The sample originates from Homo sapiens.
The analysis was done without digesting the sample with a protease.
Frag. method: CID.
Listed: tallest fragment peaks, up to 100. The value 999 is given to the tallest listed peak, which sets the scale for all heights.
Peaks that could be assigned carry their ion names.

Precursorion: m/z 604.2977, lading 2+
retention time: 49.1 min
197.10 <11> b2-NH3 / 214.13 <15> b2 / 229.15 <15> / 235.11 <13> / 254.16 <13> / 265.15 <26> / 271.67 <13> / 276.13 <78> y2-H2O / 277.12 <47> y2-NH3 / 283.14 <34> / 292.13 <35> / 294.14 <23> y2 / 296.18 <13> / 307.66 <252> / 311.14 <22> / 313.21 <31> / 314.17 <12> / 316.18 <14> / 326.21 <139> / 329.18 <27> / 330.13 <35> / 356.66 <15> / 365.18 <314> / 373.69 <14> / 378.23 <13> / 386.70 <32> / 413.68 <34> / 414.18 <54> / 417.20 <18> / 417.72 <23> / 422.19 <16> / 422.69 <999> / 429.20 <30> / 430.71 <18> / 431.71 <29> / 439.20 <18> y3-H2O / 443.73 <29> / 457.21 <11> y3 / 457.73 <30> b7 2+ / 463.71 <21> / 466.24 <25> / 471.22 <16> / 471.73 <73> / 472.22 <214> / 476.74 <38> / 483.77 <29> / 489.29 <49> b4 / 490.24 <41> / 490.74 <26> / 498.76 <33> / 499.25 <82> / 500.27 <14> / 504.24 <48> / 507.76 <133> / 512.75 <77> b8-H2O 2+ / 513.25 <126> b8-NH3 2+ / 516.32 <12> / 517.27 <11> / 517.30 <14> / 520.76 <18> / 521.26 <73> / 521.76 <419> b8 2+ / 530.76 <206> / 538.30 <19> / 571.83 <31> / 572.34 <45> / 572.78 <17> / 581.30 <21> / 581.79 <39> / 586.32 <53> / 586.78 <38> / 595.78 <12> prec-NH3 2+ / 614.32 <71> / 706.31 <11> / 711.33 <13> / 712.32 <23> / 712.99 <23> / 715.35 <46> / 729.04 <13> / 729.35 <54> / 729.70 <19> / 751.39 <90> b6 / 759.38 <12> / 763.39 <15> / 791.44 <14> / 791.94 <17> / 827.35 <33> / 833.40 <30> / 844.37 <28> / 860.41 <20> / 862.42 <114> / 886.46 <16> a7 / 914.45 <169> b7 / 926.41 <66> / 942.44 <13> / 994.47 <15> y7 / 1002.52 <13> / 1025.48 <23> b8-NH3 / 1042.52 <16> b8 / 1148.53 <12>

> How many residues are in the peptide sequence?
Residue count: 9.

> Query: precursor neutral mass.
The calculation (m/z − 1.00728) × 2 returns 1206.581 Da.

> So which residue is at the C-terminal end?
Phenylalanine, symbol F.

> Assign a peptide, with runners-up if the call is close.
GRFKDFYQF
Confidence in the match: secure, 99%
Next best: -

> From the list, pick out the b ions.
b2, b4, b6, b7 and b8.

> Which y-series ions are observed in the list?
y2, y3 and y7.

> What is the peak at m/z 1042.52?
m/z 1042.52 is labelled b8, which refers to the first 8 residues (GRFKDFYQ), charge 1+.

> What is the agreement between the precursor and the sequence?
Theory gives m/z 604.2984; the error is then -1.1 ppm.